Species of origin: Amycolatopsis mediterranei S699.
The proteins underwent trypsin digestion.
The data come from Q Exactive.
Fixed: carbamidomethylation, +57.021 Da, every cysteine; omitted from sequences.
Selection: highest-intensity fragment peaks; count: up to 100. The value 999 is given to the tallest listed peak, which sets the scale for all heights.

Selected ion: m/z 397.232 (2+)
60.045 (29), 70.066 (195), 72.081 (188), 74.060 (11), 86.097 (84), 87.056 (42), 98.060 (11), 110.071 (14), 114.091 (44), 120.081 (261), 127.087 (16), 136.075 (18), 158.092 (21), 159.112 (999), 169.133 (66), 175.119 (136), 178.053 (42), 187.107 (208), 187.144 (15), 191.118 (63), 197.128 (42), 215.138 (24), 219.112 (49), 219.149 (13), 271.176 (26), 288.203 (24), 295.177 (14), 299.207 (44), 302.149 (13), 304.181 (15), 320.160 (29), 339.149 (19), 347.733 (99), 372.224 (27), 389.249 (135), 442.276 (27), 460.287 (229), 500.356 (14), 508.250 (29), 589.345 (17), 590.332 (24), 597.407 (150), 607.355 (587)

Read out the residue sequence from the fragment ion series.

The precursor has m/z 397.232 and charge 2+, which gives a neutral mass of 792.449 Da.

y-ion series, C-terminus onward, starting at 19.018 (water plus a proton):
y1 175.119: +156.101 = R
y2 288.203: +113.084 = L/I
y3 389.249: +101.046 = T
y4 460.287: +71.038 = A
y5 607.355: +147.068 = F
From the end of the y ladder to the whole peptide (MH+): 186.10 = maybe S + V; order not shown

Result: {186.10}FATLR, incomplete where a mass is shown. Mass does not tell L from I, so L stands for either.

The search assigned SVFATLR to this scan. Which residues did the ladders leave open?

186.10: SV, 186.100 by calculation
Peptide mass: 792.449 Da (calculated).

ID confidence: 99%
Annotation: 60.045 = a1, 72.081 = V immonium, 74.060 = T immonium, 86.097 = L/I immonium, 120.081 = F immonium, 158.092 = y1-NH3, 159.112 = a2, 175.119 = y1, 187.107 = b2, 187.144 = int(TL-CO), 191.118 = int(FA-CO), 197.128 = int(TL-H2O), 215.138 = int(TL), 219.112 = int(FA), 271.176 = y2-NH3, 288.203 = y2, 295.177 = y5-H2O(2+), 302.149 = int(FAT-H2O), 304.181 = y5(2+), 320.160 = int(FAT), 372.224 = y3-NH3, 389.249 = y3, 442.276 = y4-H2O, 460.287 = y4, 589.345 = y5-H2O, 590.332 = y5-NH3, 607.355 = y5